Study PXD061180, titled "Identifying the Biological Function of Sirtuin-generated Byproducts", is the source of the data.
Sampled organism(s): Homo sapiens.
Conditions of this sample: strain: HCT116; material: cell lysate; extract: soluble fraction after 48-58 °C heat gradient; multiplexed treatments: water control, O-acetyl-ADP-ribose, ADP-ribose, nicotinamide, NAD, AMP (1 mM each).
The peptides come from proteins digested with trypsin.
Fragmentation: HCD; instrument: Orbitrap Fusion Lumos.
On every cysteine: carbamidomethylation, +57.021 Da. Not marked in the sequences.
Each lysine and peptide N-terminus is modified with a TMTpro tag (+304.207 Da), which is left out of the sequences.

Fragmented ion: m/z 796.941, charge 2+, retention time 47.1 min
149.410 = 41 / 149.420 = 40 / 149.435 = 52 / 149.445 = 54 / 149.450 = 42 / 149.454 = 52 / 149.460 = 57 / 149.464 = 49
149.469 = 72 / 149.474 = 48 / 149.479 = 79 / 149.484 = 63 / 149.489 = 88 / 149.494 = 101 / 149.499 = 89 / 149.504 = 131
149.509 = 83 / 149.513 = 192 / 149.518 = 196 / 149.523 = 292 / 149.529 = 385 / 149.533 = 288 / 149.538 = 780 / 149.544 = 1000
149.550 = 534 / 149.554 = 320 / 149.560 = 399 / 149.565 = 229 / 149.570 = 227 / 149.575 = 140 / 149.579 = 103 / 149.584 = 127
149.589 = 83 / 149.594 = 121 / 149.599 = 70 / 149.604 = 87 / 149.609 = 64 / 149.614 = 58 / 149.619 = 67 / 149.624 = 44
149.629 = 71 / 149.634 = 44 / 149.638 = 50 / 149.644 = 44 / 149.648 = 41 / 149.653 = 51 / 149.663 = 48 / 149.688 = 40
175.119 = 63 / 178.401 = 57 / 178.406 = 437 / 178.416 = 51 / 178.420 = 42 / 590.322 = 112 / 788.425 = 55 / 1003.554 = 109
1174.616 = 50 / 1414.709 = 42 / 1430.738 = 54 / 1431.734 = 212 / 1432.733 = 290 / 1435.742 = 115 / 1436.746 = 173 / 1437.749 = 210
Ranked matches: unidentified
Observed mass: 1591.867 Da